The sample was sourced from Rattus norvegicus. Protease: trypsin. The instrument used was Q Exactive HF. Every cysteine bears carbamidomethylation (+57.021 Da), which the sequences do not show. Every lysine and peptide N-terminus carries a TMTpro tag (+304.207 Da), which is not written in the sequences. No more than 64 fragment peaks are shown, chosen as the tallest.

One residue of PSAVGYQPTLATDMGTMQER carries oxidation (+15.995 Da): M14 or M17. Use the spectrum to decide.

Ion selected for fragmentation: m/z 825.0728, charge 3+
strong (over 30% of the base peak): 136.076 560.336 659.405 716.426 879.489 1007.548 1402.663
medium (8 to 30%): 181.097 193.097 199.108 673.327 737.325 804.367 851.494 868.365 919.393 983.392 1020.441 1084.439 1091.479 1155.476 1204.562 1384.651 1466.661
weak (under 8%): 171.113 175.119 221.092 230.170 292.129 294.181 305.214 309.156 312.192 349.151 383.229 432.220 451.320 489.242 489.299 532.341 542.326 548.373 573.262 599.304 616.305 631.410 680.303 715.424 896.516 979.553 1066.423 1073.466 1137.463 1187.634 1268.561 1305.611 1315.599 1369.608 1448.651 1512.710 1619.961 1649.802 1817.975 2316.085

Ion evidence (y5+ at 680.303 and y6+ at 737.325) fits M17, not M14. Localized to M17: PSAVGYQPTLATDMGTM[+15.9949]QER.

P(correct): 99%
Explained peaks:
- 175.119: y1+
- 432.220: y3+
- 680.303: y5+
- 737.325: y6+
- 868.365: y7+
- 983.392: y8+
- 1084.439: y9+
- 1155.476: y10+
- 1268.561: y11+
- 1369.608: y12+
- 1466.661: y13+
- 489.299: b2+
- 560.336: b3+
- 659.405: b4+
- 716.426: b5+
- 879.489: b6+
- 1007.548: b7+
- 616.305: y5-CH4SO+
- 673.327: y6-CH4SO+
- 804.367: y7-CH4SO+
- 919.393: y8-CH4SO+
- 1020.441: y9-CH4SO+
- 1066.423: y9-H2O+
- 1091.479: y10-CH4SO+
- 1137.463: y10-H2O+
- 1204.562: y11-CH4SO+
- 1305.611: y12-CH4SO+
- 1402.663: y13-CH4SO+
- 1448.651: y13-H2O+
- 542.326: b3-H2O+
- 1187.634: b9-H2O+
- 532.341: a3+
- 631.410: a4+
- 851.494: a6+
- 979.553: a7+
- 171.113: internal-AV
- 181.097: internal-PT-H2O
- 193.097: internal-GY-CO
- 199.108: internal-PT
- 221.092: internal-GY
- 292.129: internal-YQ
- 294.181: internal-PTL-H2O
- 312.192: internal-PTL
- 349.151: internal-GYQ
- 383.229: internal-PTLA
- 599.304: internal-PTLATD
- 136.076: immonium Y
- 305.214: intact tag